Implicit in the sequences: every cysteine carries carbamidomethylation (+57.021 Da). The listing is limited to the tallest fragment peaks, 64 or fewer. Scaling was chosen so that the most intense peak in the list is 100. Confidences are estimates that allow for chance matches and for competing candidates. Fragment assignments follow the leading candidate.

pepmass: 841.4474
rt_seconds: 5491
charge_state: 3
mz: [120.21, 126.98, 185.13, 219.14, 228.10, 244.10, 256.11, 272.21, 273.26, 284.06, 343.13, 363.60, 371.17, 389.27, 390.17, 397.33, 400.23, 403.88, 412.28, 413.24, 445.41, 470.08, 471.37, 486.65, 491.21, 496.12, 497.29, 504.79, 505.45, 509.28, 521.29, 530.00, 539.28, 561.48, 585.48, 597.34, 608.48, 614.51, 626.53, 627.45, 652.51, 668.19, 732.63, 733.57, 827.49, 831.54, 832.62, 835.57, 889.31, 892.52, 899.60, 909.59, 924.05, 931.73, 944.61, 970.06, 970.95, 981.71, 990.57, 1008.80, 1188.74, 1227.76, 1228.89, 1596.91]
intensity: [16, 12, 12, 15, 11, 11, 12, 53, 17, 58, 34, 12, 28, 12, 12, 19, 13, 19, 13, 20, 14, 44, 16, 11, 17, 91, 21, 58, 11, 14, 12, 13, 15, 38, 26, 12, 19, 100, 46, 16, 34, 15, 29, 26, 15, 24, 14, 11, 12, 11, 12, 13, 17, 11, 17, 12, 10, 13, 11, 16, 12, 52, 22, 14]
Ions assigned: 272.21 [y2], 343.13 [y3], 400.23 [y4], 471.37 [y5], 585.48 [y6], 732.63 [y7], 831.54 [y8], 944.61 [y9], 1227.76 [y12], 614.51 [y12(2+)], 412.28 [b5], 626.53 [b7], 509.28 [b6-H2O], 608.48 [b7-H2O], 835.57 [precursor-H2O(3+)], 120.21 [imm F], 627.45 [b7 iso1], 832.62 [y8 iso1], 1228.89 [y12 iso1]
Top candidate: GVPSADVPGTVTTLPGEIVFNAGAPR (0.90)
Mods: none
Formula: C112H180N30O36
Intensity explained: 38%
Backbone bonds with an ion: 11 of 25
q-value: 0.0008
Protein: Multifunctional fusion protein (ureB, A0A1S1P7X3)
Residues: 101-126
Species: Methylorubrum extorquens
Observed mass: 2521.320 Da
Order not fixed by the main ion series: G1-A5, D6-V7, P8-L14, P15-E17, P25-R26

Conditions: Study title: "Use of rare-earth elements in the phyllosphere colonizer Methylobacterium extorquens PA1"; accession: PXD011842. Source species: Methylorubrum extorquens PA1. Recorded for this sample: strain: PA1; material: bacterial cells. Protein cleavage by trypsin. Recorded with HCD fragmentation (instrument: Orbitrap Fusion). The fragment scans are low resolution (about ±0.5 m/z).